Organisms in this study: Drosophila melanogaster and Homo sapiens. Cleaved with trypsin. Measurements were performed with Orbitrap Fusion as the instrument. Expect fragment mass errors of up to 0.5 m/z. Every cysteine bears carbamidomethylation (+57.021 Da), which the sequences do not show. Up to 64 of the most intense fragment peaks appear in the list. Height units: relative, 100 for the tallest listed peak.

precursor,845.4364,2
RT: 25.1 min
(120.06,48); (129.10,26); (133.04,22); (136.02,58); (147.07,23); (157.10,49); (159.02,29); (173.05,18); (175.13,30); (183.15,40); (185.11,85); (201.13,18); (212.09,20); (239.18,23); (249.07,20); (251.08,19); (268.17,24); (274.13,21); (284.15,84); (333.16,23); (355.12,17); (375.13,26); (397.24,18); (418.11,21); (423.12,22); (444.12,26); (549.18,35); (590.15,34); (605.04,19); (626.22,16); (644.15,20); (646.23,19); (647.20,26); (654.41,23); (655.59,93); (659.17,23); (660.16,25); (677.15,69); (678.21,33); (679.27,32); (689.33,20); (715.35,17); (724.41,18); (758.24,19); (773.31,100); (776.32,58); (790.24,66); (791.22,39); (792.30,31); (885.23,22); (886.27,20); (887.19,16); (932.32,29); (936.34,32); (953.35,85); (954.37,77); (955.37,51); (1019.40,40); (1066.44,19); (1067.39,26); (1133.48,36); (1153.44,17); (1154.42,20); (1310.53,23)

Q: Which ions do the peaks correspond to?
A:
- y1, 147.07
- y2, 333.16
- y4, 590.15
- y5, 689.33
- y6, 776.32
- y8, 932.32
- y9, 1019.40
- y10, 1133.48
- y11 2+, 647.20
- b2, 185.11
- b3, 284.15
- b4, 397.24
- b7, 758.24
- y1-H2O, 129.10
- y3-NH3, 444.12
- a2, 157.10
- Imm-W, 159.02

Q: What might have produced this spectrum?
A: ALVLCNSGVSVEQWK
Estimated probability: 0.99

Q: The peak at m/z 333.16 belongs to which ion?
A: m/z 333.16 corresponds to y2, i.e. the last 2 residues (WK), charge 1+.